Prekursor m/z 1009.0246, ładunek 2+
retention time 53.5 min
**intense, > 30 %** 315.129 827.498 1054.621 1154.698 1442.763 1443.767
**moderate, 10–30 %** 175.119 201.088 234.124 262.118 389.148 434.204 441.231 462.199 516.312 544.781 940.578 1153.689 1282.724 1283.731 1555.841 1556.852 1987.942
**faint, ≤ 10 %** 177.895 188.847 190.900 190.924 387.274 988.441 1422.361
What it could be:
1. AENFIC[+57.0215]EVNIPTIELVR (very high, 99%)
Modifications: carbamidomethylation on C6 | Molecular formula: C89H145N23O28S | Calculated mass: 2016.0350 Da | Mass error: -0.2 ppm | From protein: Tricalbin-2 (TCB2, P48231) | Residues: 924-940 | Measured neutral mass: 2016.035 Da | Stretches of unproven order: A1-E2, P11-I13, L15-V16
Identified fragments: [(827.498, "y7+"), (1442.763, "y12+"), (1054.621, "y9+"), (315.129, "b3+"), (434.204, "a4+"), (1153.689, "y10+"), (462.199, "b4+"), (940.578, "y8+"), (262.118, "internal NF"), (1282.724, "y11+"), (175.119, "y1+"), (1555.841, "y13+"), (234.124, "internal NF-CO"), (389.148, "internal C[+57.0215]EV"), (516.312, "y4+"), (441.231, "internal PTIE"), (201.088, "b2+"), (387.274, "y3+")]

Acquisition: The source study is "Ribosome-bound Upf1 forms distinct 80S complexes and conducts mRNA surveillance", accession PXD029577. Sample from Saccharomyces cerevisiae. Sample conditions: method: Orbitrap Fusion Lumos, C-terminal FLAG tag dataset. Digestion enzyme: trypsin.